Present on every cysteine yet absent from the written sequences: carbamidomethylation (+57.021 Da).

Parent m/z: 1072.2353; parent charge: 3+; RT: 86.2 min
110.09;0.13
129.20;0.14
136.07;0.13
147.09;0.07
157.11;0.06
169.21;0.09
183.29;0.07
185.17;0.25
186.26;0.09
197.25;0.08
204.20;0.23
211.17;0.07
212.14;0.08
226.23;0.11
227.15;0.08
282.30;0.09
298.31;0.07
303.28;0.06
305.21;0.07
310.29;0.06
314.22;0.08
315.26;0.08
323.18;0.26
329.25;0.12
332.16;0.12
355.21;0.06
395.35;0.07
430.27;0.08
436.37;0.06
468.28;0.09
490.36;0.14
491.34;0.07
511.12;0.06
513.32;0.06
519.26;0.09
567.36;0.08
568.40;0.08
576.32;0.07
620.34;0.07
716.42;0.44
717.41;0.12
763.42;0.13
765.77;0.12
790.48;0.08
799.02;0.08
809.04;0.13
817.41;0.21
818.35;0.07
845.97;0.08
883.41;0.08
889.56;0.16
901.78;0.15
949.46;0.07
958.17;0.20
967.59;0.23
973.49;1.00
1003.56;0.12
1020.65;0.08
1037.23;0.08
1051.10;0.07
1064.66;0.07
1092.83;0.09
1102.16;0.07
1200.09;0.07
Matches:
- IALPPQPVSALVYTPAAHSANLWTPESAQGK [very strong]
Monoisotopic mass: 3213.6822 Da | Mass error: +0.6 ppm | Explained intensity: 50% | Cleavages seen: 15 of 30 | Precursor neutral mass: 3213.684 Da
Fragment annotation: y(28)^3 (973.49) | y(7) (716.42) | b(2) (185.17) | y(2) (204.20) | y(8) (817.41) | y(5) (490.36) | y(1)-18 (129.20) | Imm-Y (136.07) | y(14)^2 (763.42) | Imm-H (110.09) | y(9) (1003.56) | y(3) (332.16) | y(15)^2 (799.02) | y(3)-17 (315.26) | b(17)^2 (845.97) | y(3)-18 (314.22) | y(8) M+1 (818.35) | y(20)^2 (1064.66) | b(6) (620.34) | y(1) (147.09) | b(3) (298.31) | b(4) (395.35) | a(2) (157.11) | y(6)^2 (310.29)

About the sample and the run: Organism: Salmonella phage SPN3US. Conditions of this sample: material: cells; medium: M9CA medium with glucose. Proteolysis: trypsin. Measurements were performed with Orbitrap Fusion Lumos as the instrument. Fragment masses are of low resolution, good to about 0.5 m/z.